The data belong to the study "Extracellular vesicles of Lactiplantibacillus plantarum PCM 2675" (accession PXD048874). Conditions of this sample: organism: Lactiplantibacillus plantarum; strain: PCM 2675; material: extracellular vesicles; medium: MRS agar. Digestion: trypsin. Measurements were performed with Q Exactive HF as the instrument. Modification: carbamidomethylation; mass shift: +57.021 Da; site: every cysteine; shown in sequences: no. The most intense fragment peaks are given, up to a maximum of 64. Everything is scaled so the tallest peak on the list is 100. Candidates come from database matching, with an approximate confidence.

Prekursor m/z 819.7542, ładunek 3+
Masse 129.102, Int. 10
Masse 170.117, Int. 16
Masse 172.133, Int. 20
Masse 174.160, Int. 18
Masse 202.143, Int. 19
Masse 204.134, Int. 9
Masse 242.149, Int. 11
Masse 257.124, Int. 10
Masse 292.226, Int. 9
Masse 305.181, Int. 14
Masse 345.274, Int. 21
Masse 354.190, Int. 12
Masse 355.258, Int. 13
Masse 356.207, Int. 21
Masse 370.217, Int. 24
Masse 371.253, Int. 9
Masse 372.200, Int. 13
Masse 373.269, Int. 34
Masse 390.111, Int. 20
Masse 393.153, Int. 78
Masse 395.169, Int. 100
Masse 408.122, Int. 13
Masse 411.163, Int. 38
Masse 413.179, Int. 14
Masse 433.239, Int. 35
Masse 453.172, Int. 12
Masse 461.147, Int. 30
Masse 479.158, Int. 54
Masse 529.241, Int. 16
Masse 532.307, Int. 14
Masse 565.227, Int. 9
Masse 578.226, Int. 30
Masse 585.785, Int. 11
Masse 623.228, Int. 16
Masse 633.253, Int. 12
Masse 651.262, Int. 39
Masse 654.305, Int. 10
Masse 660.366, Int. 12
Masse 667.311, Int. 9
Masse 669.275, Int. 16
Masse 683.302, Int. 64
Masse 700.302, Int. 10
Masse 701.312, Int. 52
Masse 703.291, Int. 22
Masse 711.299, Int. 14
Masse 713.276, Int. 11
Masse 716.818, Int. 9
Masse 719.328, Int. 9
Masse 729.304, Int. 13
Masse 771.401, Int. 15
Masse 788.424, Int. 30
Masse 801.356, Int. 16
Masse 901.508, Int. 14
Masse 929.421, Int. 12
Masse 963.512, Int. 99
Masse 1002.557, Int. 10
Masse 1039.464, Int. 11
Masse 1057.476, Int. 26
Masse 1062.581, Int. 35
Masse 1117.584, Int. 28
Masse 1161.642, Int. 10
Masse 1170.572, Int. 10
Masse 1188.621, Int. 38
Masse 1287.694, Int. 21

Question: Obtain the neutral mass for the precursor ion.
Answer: (m/z − 1.00728) × 3 = 2456.241 Da.

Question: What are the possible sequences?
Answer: {"QLSDEEVQQIVADTIQQVGATGK": 0.99}

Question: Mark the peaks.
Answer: {"129.102": "y1-H2O", "204.134": "y2", "242.149": "b2", "305.181": "y3", "433.239": "y5", "461.147": "SDEE internal", "532.307": "y6", "660.366": "y7", "771.401": "y8-NH3", "788.424": "y8", "801.356": "b7", "901.508": "y9", "929.421": "b8", "1002.557": "y10", "1039.464": "b9-H2O", "1057.476": "b9", "1117.584": "y11", "1188.621": "y12", "1287.694": "y13"}

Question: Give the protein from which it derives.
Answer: Altered inheritance of mitochondria protein 41, mitochondrial (JH395_06975, A0A0G9F8L8, Lactiplantibacillus plantarum), residues 93 to 115.

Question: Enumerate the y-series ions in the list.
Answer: y2, y3, y5, y6, y7, y8, y9, y10, y11, y12 and y13.

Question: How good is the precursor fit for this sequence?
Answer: The m/z calculates to 819.7538, so the error is +0.5 ppm.

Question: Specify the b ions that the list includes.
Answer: b2, b7, b8 and b9.